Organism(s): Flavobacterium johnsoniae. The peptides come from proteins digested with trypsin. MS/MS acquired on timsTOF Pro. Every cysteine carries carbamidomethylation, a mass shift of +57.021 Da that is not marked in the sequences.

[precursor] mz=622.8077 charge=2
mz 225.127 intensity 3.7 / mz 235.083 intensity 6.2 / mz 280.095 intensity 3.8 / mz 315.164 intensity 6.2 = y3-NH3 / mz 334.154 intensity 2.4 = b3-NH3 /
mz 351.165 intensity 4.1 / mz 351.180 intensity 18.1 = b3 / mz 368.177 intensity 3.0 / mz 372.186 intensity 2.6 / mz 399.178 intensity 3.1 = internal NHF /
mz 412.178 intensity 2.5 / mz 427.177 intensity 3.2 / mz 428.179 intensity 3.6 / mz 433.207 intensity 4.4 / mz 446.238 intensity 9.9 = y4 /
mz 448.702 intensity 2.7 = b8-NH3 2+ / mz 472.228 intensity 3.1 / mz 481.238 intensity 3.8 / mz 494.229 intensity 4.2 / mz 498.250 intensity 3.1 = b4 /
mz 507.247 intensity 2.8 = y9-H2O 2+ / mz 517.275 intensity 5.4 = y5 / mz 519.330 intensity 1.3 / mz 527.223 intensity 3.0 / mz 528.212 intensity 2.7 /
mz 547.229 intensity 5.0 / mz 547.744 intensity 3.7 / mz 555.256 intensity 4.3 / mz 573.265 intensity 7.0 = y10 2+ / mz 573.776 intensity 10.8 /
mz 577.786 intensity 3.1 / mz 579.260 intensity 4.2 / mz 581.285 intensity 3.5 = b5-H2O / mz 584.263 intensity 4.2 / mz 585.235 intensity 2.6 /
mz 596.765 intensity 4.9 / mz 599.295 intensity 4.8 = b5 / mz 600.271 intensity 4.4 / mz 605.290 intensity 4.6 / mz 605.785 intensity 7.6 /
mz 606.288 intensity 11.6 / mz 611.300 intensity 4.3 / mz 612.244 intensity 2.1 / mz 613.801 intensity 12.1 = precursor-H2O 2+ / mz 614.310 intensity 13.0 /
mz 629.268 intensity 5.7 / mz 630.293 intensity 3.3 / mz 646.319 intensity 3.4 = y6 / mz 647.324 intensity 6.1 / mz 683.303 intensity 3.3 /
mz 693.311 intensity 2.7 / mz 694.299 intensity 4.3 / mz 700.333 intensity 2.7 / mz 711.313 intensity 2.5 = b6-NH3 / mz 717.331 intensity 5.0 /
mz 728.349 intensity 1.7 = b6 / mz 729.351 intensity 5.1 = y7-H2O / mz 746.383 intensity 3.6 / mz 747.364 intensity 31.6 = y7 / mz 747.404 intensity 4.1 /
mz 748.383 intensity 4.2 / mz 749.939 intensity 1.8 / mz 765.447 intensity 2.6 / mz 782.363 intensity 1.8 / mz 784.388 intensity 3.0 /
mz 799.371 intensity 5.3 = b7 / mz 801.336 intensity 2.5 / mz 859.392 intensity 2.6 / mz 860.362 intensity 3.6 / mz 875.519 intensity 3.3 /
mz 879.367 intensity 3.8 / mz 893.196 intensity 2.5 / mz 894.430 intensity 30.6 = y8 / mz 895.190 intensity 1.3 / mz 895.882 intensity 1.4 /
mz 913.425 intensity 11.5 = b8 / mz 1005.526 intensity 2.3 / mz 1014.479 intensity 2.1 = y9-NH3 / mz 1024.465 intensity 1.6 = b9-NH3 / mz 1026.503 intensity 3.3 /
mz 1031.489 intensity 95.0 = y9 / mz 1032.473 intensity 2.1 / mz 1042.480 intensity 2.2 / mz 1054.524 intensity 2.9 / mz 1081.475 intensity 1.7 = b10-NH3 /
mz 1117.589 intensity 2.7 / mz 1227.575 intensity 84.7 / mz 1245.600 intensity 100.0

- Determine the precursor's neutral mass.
  1243.601 Da, found by subtracting 1.00728 from the m/z and multiplying the difference by 2.

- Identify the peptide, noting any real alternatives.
  VNHFTEANQGK
P(correct): 99%

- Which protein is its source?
  von Willebrand factor type A domain-containing protein (SAMN05444388_10793, A0A1M5QP23), residues 336 to 346; the same sequence is also encoded elsewhere (other genes: 1).

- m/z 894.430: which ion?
  Identity of m/z 894.430: y8 - the last 8 residues (FTEANQGK), charge 1+.